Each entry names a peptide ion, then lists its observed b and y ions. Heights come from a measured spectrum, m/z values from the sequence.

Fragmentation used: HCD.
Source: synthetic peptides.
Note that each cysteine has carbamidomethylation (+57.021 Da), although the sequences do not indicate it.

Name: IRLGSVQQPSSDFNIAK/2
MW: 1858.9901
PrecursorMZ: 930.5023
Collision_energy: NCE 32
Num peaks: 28
147.113 27 y1+
218.150 52 y2+
270.192 8 b2+
331.234 15 y3+
383.277 2 b3+
441.761 4 b8++
445.277 13 y4+
527.330 6 b5+
592.345 21 y5+
626.398 13 b6+
634.833 13 b12++
707.372 2 y6+
708.367 8 b13++
754.457 31 b7+
765.389 21 b14++
794.404 2 y7+
821.931 10 b15++
857.450 4 b16++
881.436 2 y8+
882.516 100 b8+
978.489 21 y9+
1066.600 10 b10+
1153.632 8 b11+
1268.659 50 b12+
1415.728 10 b13+
1529.771 35 b14+
1642.855 10 b15+
1713.892 6 b16+

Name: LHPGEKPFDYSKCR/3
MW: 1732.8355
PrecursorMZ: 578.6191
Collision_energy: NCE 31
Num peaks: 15
175.119 3 y1+
251.150 59 b2+
335.150 2 y2+
357.174 1 y5++
536.748 3 y8++
550.277 3 y4+
600.795 5 y9++
665.316 1 y10++
693.827 6 y11++
713.340 8 y5+
742.354 100 y12++
828.367 3 y6+
975.435 2 y7+
1072.488 27 y8+
1200.583 1 y9+

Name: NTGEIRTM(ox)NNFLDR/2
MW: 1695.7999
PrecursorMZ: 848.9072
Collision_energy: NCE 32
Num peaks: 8
175.119 100 y1+
216.098 18 b2+
273.119 9 b3+
402.162 9 b4+
648.330 27 y10++
671.347 9 b6+
919.430 18 b8+
1522.695 9 b13+